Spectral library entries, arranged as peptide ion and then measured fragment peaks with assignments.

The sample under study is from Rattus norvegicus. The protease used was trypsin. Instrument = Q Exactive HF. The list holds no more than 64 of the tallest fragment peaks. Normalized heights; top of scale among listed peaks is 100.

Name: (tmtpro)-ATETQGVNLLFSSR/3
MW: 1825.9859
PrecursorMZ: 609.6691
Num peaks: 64
110.07 52
120.08 65 F immonium
136.08 62
158.09 13 y1-NH3
167.08 11
175.12 28 y1
200.14 14
212.10 21
228.13 13
230.17 14
233.18 13
235.11 10
305.21 27 tag ion
323.22 28
332.16 12 y3-NH3
348.26 10 a1
349.18 18 y3
376.25 51 b1
451.32 57
459.29 17 b2-H2O
477.30 49 b2
489.34 11
494.28 15
496.25 62 y4
538.35 43
588.33 12 b3-H2O
595.37 19
606.34 100 b3
614.38 11
618.38 21
654.38 21
689.38 52 b4-H2O
706.41 11
707.39 41 b4
722.42 17 y6
723.42 30
765.41 21
774.42 33
779.43 34
835.45 13 b5
836.46 48 y7
837.46 69
847.43 12
892.47 26 b6
893.47 50
907.62 23
936.53 11
946.60 49
992.55 19 y9
993.55 45
1006.69 21
1026.49 14
1059.68 26
1105.58 14 b8
1121.72 32
1172.77 16
1217.66 40
1249.78 18
1399.87 26
1576.91 13
1662.00 13
1690.00 32
1799.06 19
1827.06 17
Chance of being right: 0.99

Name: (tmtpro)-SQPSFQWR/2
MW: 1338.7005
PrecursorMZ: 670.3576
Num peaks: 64
110.07 4
120.08 5 F immonium
158.09 3 y1-NH3
159.09 4 W immonium
175.12 9 y1
230.17 4
232.18 2
233.18 2
305.21 4 tag ion
323.22 2
327.15 2
344.17 3 y2-NH3
361.20 2 y2
392.25 5 b1
418.30 2
451.32 4
452.28 2
454.22 1
460.22 4
492.31 2 a2
502.30 2 b2-H2O
520.30 9 b2
564.40 1
618.30 1
636.32 1 y4
646.30 2
661.35 1 parent-H2O++
661.85 1 parent-NH3++
677.39 1
686.38 2 b4-H2O
704.39 5 b4
734.42 2
776.45 2
803.38 6 y6-NH3
810.43 2
814.44 2
820.41 12 y6
823.46 2 a5
851.46 4 b5
931.44 1 y7-NH3
948.47 4 y7
951.52 1 a6
970.56 8
979.52 6 b6
1035.50 4
1040.59 2
1107.54 4
1110.55 4
1119.54 1
1144.53 1
1148.55 3
1161.55 11
1165.56 16
1178.57 95
1179.69 4
1182.58 100
1183.70 1
1207.57 6
1210.58 8
1338.84 4
1339.71 64 parent
1847.83 4
1849.01 1
1852.02 2
Chance of being right: 0.99